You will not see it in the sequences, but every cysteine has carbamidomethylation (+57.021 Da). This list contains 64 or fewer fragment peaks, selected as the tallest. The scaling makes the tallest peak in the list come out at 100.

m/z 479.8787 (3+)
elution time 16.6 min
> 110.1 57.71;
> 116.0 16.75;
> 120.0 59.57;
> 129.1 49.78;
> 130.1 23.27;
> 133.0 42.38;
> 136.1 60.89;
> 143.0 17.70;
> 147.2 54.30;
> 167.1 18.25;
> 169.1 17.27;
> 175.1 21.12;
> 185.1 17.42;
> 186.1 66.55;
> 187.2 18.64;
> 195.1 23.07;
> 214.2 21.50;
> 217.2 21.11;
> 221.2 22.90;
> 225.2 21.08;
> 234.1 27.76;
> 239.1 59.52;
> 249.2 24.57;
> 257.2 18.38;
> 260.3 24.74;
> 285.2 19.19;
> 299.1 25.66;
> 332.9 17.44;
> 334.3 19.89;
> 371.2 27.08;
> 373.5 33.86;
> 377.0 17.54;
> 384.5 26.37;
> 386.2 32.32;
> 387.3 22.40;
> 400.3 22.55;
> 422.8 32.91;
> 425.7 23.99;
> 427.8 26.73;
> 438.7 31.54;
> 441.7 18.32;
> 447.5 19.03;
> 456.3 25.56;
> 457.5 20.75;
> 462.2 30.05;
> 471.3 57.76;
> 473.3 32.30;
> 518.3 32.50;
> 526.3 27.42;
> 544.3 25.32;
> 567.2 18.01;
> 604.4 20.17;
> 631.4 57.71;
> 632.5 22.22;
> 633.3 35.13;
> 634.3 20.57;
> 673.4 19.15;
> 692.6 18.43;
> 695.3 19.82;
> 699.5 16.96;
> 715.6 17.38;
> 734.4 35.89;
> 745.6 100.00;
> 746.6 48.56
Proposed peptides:
- THFSACTDFHSK (99%)
Formula: C62H88N18O20S
Share of listed intensity explained: 32%
Cleavages seen: 10 of 11
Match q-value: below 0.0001
Protein match: CHCH domain-containing protein (TGME49_285510, S8F8M0)
Fragment assignments:
> 110.1 57.71 imm. H;
> 116.0 16.75 n/a;
> 120.0 59.57 imm. F;
> 129.1 49.78 y1-H2O;
> 130.1 23.27 n/a;
> 133.0 42.38 n/a;
> 136.1 60.89 n/a;
> 143.0 17.70 n/a;
> 147.2 54.30 y1;
> 167.1 18.25 n/a;
> 169.1 17.27 n/a;
> 175.1 21.12 n/a;
> 185.1 17.42 n/a;
> 186.1 66.55 y3²⁺;
> 187.2 18.64 n/a;
> 195.1 23.07 n/a;
> 214.2 21.50 n/a;
> 217.2 21.11 y2-NH3;
> 221.2 22.90 n/a;
> 225.2 21.08 n/a;
> 234.1 27.76 y2;
> 239.1 59.52 b2;
> 249.2 24.57 n/a;
> 257.2 18.38 n/a;
> 260.3 24.74 n/a;
> 285.2 19.19 n/a;
> 299.1 25.66 n/a;
> 332.9 17.44 n/a;
> 334.3 19.89 n/a;
> 371.2 27.08 y3;
> 373.5 33.86 n/a;
> 377.0 17.54 n/a;
> 384.5 26.37 n/a;
> 386.2 32.32 b3;
> 387.3 22.40 n/a;
> 400.3 22.55 n/a;
> 422.8 32.91 n/a;
> 425.7 23.99 n/a;
> 427.8 26.73 n/a;
> 438.7 31.54 n/a;
> 441.7 18.32 n/a;
> 447.5 19.03 n/a;
> 456.3 25.56 n/a;
> 457.5 20.75 n/a;
> 462.2 30.05 n/a;
> 471.3 57.76 n/a;
> 473.3 32.30 b4;
> 518.3 32.50 y4;
> 526.3 27.42 n/a;
> 544.3 25.32 b5;
> 567.2 18.01 n/a;
> 604.4 20.17 n/a;
> 631.4 57.71 n/a;
> 632.5 22.22 n/a;
> 633.3 35.13 y5;
> 634.3 20.57 n/a;
> 673.4 19.15 n/a;
> 692.6 18.43 n/a;
> 695.3 19.82 n/a;
> 699.5 16.96 n/a;
> 715.6 17.38 n/a;
> 734.4 35.89 y6;
> 745.6 100.00 n/a;
> 746.6 48.56 n/a

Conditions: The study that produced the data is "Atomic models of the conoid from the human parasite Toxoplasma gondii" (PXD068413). The sample derives from Toxoplasma gondii. The peptides come from proteins digested with trypsin. The instrument used was Orbitrap Eclipse. MS2 resolution: low (0.5 m/z tolerance).